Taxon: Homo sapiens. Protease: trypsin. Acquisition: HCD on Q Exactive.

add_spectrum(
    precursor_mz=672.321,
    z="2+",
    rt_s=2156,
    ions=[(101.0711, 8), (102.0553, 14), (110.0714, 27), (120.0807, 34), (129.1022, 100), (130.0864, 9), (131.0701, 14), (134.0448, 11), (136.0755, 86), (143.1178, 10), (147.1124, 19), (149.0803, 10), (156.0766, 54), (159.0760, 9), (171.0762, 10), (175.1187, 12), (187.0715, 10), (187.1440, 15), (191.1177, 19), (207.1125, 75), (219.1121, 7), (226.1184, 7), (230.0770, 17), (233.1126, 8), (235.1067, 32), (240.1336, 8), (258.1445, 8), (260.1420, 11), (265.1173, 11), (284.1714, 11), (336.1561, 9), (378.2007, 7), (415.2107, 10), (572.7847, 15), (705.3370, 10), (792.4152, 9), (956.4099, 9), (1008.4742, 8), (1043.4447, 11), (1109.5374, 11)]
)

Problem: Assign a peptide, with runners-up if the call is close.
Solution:
  AYTSETYLMKH 0.99

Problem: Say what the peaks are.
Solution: imm E at 102.0553, imm H at 110.0714, imm Y at 136.0755, y1 at 156.0766, a2 at 207.1125, b2 at 235.1067, MK internal at 260.1420, YT internal at 265.1173, y2 at 284.1714, b3 at 336.1561, TYL internal at 378.2007, y3 at 415.2107, y6 at 792.4152, y8 at 1008.4742, y9 at 1109.5374

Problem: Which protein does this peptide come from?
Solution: Zinc finger protein 384 (ZNF384, Q8TF68), residues 441 to 451 (shared; other genes: 1).

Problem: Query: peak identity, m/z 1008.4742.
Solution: m/z 1008.4742, ion y8, the last 8 residues (SETYLMKH), charge 1+.